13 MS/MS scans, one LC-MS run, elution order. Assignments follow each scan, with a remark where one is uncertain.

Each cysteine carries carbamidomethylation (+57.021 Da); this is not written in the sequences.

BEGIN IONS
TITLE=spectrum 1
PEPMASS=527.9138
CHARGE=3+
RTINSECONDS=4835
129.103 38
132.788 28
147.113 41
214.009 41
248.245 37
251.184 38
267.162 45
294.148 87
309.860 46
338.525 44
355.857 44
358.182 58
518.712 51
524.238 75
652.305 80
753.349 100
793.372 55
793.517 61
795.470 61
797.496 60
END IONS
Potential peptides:
1. M(+15.99)PIQTNQTQTEM(+15.99)K	firm, 99%
Modified residues: oxidation on M1 and oxidation on M12
Chemical formula: C63H108N18O25S2
Mass error: +1.3 ppm
Explained intensity: 44%
Fragment annotation: 129.103 [y1-H2O], 147.113 [y1], 294.148 [y2], 358.182 [b3], 524.238 [y4], 652.305 [y5], 753.349 [y6]

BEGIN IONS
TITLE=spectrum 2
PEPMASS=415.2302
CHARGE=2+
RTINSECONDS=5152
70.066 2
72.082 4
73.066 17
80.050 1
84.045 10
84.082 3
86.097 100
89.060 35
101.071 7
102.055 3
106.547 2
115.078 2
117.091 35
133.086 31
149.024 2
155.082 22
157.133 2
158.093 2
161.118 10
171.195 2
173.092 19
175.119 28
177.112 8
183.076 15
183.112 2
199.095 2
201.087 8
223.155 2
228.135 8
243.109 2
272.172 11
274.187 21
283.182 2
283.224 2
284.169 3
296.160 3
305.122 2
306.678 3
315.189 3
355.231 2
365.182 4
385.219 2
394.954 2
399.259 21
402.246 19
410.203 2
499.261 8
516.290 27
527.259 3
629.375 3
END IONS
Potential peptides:
1. EALNQVR	firm, 99%
Modified residues: none
Chemical formula: C34H60N12O12
Mass error: +0.6 ppm
Explained intensity: 56%
Fragment annotation: 72.082 [immonium V], 84.045 [immonium E-H2O], 86.097 [immonium L/I], 101.071 [immonium Q], 102.055 [a1], 158.093 [y1-NH3], 173.092 [a2], 175.119 [y1], 183.076 [b2-H2O], 201.087 [b2], 228.135 [internal-LN], 243.109 [internal-NQ], 274.187 [y2], 296.160 [b3-H2O], 306.678 [y5-NH3 2+], 315.189 [y5 2+], 385.219 [y3-NH3], 402.246 [y3], 410.203 [b4-H2O], 499.261 [y4-NH3], 516.290 [y4], 629.375 [y5]

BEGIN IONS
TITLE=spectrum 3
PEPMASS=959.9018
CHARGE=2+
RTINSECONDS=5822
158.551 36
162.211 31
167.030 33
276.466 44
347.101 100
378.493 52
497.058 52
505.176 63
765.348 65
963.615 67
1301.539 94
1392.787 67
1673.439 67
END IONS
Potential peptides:
1. CDASAISSTNM(+15.99)TM(+15.99)QNQK	good, 90%
Modified residues: oxidation on M11 and oxidation on M13
Chemical formula: C72H123N23O32S3
Mass error: +1.2 ppm
Explained intensity: 42%
Fragment annotation: 347.101 [b3], 505.176 [b5], 765.348 [y6], 1301.539 [y11]

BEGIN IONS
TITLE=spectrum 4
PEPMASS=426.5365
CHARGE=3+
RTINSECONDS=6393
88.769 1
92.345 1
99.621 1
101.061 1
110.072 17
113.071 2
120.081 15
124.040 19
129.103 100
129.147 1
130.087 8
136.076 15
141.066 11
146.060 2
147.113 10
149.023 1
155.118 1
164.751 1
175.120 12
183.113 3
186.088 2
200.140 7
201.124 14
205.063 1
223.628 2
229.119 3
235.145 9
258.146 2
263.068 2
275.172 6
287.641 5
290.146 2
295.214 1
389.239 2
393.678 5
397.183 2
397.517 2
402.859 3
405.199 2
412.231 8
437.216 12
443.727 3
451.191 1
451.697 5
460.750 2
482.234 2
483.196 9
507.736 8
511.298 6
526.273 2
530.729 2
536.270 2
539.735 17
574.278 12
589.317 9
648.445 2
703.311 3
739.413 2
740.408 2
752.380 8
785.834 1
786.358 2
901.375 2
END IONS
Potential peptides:
1. AKLDM(+15.99)EHFDR	firm, 99%
Modified residues: oxidation on M5
Chemical formula: C54H84N16O18S
Mass error: +0.5 ppm
Explained intensity: 31%
Fragment annotation: 110.072 [immonium H], 120.081 [immonium F], 175.120 [y1], 183.113 [b2-NH3], 200.140 [b2], 287.641 [y4 2+], 290.146 [y2], 295.214 [b3-H2O], 402.859 [y9 3+], 437.216 [y3], 483.196 [y7 2+], 507.736 [y8-CH4SO 2+], 530.729 [y8-H2O 2+], 539.735 [y8 2+], 574.278 [y4], 703.311 [y5], 786.358 [y6-CH4SO], 901.375 [y7-CH4SO]
Likely co-fragmented peptide: GM(+15.99)GGAM(+15.99)DLVHGAK, charge 3, m/z 425.87; its peaks: 147.113 [y1], 205.063 [b2], 275.172 [y3], 412.231 [y4], 511.298 [y5], 739.413 [y7]

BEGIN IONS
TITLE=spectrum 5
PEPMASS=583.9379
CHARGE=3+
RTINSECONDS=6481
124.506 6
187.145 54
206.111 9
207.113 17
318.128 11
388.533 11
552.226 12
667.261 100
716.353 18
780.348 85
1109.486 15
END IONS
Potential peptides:
1. QKIEDNNQLDM(+15.99)EEK	tentative, 60%
Fragment annotation: 552.226 [y4], 667.261 [y5], 780.348 [y6]

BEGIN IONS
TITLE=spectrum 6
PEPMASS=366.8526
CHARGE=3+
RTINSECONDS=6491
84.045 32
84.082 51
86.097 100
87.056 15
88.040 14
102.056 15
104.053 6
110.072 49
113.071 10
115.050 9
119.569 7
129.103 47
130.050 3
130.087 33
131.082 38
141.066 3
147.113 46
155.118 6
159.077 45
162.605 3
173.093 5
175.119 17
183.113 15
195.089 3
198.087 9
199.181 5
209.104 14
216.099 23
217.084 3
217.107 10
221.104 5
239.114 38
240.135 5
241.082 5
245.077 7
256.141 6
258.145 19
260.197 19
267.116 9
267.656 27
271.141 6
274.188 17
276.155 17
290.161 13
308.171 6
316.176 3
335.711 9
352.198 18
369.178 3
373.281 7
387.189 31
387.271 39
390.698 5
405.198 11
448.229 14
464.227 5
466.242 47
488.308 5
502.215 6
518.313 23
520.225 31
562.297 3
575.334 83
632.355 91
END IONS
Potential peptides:
1. HTLNLDEEK	firm, 99%
Modified residues: none
Chemical formula: C46H75N13O18
Mass error: +0.6 ppm
Explained intensity: 51%
Fragment annotation: 84.045 [immonium E-H2O], 84.082 [immonium K-NH3], 86.097 [immonium L/I], 87.056 [immonium N], 88.040 [immonium D], 102.056 [immonium E], 110.072 [immonium H], 129.103 [y1-H2O], 130.087 [y1-NH3], 147.113 [y1], 221.104 [b2-H2O], 239.114 [b2], 258.145 [y2-H2O], 276.155 [y2], 352.198 [b3], 387.189 [y3-H2O], 405.198 [y3], 448.229 [b4-H2O], 466.242 [b4], 502.215 [y4-H2O], 520.225 [y4], 562.297 [b5-NH3]

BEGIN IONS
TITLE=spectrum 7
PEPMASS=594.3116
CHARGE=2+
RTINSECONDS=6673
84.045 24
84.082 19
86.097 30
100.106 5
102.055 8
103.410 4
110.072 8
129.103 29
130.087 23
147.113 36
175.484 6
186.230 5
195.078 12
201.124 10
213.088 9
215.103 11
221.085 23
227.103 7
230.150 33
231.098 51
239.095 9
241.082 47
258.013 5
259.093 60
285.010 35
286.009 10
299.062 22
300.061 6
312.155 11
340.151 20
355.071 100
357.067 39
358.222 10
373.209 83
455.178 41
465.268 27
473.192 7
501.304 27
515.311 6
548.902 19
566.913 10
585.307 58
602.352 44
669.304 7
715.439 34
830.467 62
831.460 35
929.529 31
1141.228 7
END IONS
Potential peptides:
1. EEVDITKPEK	firm, 99%
Modified residues: none
Chemical formula: C51H86N12O20
Mass error: +0.4 ppm
Explained intensity: 68%
Fragment annotation: 84.045 [immonium E-H2O], 84.082 [immonium K-NH3], 86.097 [immonium L/I], 102.055 [a1], 129.103 [y1-H2O], 130.087 [y1-NH3], 147.113 [y1], 215.103 [internal-VD], 227.103 [internal-PE], 230.150 [internal-TK], 231.098 [a2], 241.082 [b2-H2O], 259.093 [b2], 340.151 [b3-H2O], 358.222 [y6 2+], 373.209 [y3], 455.178 [b4-H2O], 465.268 [y8 2+], 473.192 [b4], 501.304 [y4], 585.307 [parent-H2O 2+], 602.352 [y5], 669.304 [b6-H2O], 715.439 [y6], 830.467 [y7], 929.529 [y8]

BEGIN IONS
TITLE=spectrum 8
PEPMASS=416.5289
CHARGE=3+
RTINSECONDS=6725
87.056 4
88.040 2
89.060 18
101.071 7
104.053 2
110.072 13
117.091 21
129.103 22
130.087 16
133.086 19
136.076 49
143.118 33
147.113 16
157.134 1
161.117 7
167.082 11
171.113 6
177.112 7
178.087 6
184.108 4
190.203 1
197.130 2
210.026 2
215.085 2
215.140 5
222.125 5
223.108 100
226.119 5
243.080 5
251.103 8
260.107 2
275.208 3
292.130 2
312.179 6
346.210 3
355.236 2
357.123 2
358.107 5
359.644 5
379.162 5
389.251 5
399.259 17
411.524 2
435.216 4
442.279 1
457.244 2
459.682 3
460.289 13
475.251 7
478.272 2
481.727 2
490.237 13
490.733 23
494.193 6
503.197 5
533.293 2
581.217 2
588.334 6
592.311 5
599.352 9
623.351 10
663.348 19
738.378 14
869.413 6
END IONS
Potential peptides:
1. SYQMDYANKK	firm, 99%
Modified residues: none
Chemical formula: C54H82N14O18S
Mass error: -0.3 ppm
Explained intensity: 54%
Fragment annotation: 87.056 [immonium N], 88.040 [immonium D], 101.071 [immonium Q], 104.053 [immonium M], 129.103 [y1-H2O], 130.087 [y1-NH3], 136.076 [immonium Y], 147.113 [y1], 223.108 [a2], 251.103 [b2], 260.107 [internal-QM], 275.208 [y2], 292.130 [internal-YQ], 312.179 [y5 2+], 379.162 [b3], 389.251 [y3], 435.216 [y7 2+], 442.279 [y4-H2O], 460.289 [y4], 490.237 [y8-H2O 2+], 490.733 [y8-NH3 2+], 623.351 [y5], 738.378 [y6], 869.413 [y7]

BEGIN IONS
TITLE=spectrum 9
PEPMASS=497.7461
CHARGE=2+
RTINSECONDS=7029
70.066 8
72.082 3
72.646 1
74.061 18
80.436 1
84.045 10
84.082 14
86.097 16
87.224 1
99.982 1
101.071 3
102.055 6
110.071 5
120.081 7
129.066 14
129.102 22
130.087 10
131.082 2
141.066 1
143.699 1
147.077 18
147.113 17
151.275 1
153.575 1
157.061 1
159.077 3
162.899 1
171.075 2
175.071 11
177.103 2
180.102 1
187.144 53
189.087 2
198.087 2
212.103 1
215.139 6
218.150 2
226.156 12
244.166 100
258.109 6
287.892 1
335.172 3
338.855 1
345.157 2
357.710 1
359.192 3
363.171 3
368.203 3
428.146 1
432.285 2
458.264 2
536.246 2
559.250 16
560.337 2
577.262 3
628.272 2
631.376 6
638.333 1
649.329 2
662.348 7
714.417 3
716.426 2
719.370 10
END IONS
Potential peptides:
1. SSTGGFVDPK	firm, 99%
Modified residues: none
Chemical formula: C43H67N11O16
Mass error: +0.9 ppm
Explained intensity: 60%
Fragment annotation: 70.066 [immonium P], 72.082 [immonium V], 74.061 [immonium T], 84.082 [immonium K-NH3], 120.081 [immonium F], 129.102 [y1-H2O], 130.087 [y1-NH3], 131.082 [internal-TG-CO], 141.066 [internal-TG-H2O], 147.077 [a2], 147.113 [y1], 157.061 [b2-H2O], 159.077 [internal-TG], 171.075 [internal-ST-H2O], 175.071 [b2], 189.087 [internal-ST], 226.156 [y2-H2O], 244.166 [y2], 258.109 [b3-H2O], 359.192 [y3], 458.264 [y4], 662.348 [y6], 719.370 [y7]

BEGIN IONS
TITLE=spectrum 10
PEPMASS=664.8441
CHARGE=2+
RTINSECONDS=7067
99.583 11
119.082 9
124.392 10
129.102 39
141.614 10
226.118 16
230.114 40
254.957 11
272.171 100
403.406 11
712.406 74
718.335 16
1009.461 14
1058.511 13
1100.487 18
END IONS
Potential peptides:
1. KEELGVSAQDPR	tentative, 60%
Fragment annotation: 272.171 [y2]

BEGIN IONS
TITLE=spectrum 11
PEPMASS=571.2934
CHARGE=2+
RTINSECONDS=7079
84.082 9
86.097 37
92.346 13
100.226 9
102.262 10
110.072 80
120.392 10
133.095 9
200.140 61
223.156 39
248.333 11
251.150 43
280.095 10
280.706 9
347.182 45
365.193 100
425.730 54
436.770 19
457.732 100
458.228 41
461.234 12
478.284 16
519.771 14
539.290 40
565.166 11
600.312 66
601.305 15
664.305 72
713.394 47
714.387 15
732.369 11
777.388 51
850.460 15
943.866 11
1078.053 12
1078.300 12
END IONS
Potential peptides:
1. NIHIAAEAM(+15.99)R	good, 90%
Modified residues: oxidation on M9
Chemical formula: C47H80N16O15S
Mass error: +1.1 ppm
Explained intensity: 76%
Fragment annotation: 86.097 [immonium L/I], 110.072 [immonium H], 200.140 [a2], 223.156 [internal-IH-CO], 251.150 [internal-IH], 347.182 [b3-H2O], 365.193 [b3], 425.730 [y8-CH4SO 2+], 457.732 [y8 2+], 478.284 [b4], 539.290 [parent-CH4SO 2+], 600.312 [y6-CH4SO], 664.305 [y6], 713.394 [y7-CH4SO], 732.369 [b7-NH3], 777.388 [y7]

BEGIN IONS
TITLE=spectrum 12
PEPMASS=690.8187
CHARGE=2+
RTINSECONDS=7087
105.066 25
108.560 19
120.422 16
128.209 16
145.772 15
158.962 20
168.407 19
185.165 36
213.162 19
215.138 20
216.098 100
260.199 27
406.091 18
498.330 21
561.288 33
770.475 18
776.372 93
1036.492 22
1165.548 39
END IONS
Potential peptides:
1. SQEM(+15.99)ISQGEDIK	good, 90%
Modified residues: oxidation on M4
Chemical formula: C55H93N15O24S
Mass error: -0.7 ppm
Explained intensity: 54%
Fragment annotation: 216.098 [b2], 260.199 [y2], 561.288 [y5], 776.372 [y7], 1036.492 [y9], 1165.548 [y10]

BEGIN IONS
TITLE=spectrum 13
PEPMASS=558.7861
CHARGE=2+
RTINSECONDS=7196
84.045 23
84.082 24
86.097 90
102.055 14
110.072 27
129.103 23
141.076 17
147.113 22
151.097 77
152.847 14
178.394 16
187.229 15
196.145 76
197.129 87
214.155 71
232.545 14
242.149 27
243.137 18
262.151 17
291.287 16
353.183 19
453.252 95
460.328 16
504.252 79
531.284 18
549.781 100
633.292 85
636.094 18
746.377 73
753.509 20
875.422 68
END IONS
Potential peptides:
1. QIELENQSR	firm, 99%
Modified residues: none
Chemical formula: C45H77N15O18
Mass error: +0.5 ppm
Explained intensity: 52%
Fragment annotation: 84.045 [immonium E-H2O], 86.097 [immonium L/I], 102.055 [immonium E], 214.155 [a2], 242.149 [b2], 262.151 [y2], 353.183 [b3-H2O], 504.252 [y4], 549.781 [parent-H2O 2+], 633.292 [y5], 746.377 [y6], 875.422 [y7]

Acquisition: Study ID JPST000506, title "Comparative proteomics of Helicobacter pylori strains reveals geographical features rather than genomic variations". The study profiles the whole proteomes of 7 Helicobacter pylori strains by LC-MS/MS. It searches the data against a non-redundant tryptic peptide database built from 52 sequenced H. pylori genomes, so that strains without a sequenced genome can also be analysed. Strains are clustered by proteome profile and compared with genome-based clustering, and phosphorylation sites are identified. Sample details: organism: Helicobacter pylori. Digestion protease: trypsin.